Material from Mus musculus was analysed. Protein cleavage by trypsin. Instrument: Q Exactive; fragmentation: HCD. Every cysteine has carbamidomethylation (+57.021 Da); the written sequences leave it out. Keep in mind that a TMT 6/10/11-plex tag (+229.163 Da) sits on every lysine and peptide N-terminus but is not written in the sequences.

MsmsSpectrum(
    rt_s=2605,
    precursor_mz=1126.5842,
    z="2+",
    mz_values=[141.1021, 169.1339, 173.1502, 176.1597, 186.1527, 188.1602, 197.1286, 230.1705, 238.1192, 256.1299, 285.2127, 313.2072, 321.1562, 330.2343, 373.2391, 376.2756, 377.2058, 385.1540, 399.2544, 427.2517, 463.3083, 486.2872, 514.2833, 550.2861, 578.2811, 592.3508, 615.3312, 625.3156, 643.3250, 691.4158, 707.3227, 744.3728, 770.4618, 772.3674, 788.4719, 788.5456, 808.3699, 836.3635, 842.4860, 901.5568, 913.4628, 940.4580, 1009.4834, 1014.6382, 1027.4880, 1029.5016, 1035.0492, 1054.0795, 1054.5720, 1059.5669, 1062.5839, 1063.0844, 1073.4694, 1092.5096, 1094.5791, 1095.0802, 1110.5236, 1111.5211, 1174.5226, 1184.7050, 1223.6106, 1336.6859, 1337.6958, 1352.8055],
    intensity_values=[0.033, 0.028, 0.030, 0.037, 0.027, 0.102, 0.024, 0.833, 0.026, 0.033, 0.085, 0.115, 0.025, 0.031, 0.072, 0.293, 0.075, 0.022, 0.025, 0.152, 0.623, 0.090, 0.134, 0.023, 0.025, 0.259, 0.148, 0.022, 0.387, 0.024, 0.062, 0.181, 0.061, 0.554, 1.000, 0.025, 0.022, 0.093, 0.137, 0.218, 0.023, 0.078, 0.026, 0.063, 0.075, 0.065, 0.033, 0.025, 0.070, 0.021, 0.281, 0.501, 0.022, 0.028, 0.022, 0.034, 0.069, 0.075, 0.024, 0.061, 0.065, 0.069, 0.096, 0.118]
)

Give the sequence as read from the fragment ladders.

The precursor ion (m/z 1126.5842, charge 2+) has a neutral mass of 2251.154 Da.

y ions in order from the C-terminus, measured from water plus a proton (19.018):
y1 376.2756: +357.2578 = K(+229.16)
y2 463.3083: +87.0327 = S
y3 592.3508: +129.0425 = E
y4 691.4158: +99.0650 = V
y5 788.4719: +97.0561 = P
y6 901.5568: +113.0849 = L/I
y7 1014.6382: +113.0814 = L/I
MH+ minus the last y ion: 1237.52 = a gap, not read here

With a proton (1.007) as the starting point, the b ladder from the N-terminus reads:
b1 377.2058: +376.1985 = M(+15.99) with the terminal +229.16
b3 578.2811: +201.0753 = a gap that could be N + S
b4 707.3227: +129.0416 = E
b5 836.3635: +129.0408 = E

Joining the ladders at b 836.3635 and y 1014.6382: 402.17 = a gap, not read here

Result: M(ox){201.0753}EE{402.17}LLPVESK, incomplete where a mass is shown. I and L are not distinguished.

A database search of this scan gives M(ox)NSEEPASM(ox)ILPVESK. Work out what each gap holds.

NS weighs 201.075, for the gap of 201.0753.
PASM(ox) weighs 402.157, for the gap of 402.17.
Peptide mass: 2251.148 Da (calculated).

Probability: 0.99
Labelled peaks:
m/z 788.4719: y5
m/z 230.1705: whole tag
m/z 463.3083: y2
m/z 772.3674: b5-64
m/z 643.3250: b4-64
m/z 376.2756: y1
m/z 592.3508: y3
m/z 901.5568: y6
m/z 427.2517: b2-64
m/z 514.2833: b3-64
m/z 1352.8055: y11-64
m/z 836.3635: b5
m/z 940.4580: b7-64
m/z 377.2058: b1
m/z 1027.4880: b8-64
m/z 1014.6382: y7
m/z 707.3227: b4
m/z 1184.7050: y9-64
m/z 770.4618: y5-18
m/z 1095.0802: p-64^2+ M+1
m/z 256.1299: PAS internal
m/z 238.1192: PAS-18 internal
m/z 578.2811: b3
m/z 1174.5226: b9-64
m/z 691.4158: y4
m/z 550.2861: a3
m/z 1073.4694: b8-18
m/z 808.3699: a5
m/z 1094.5791: p-64^2+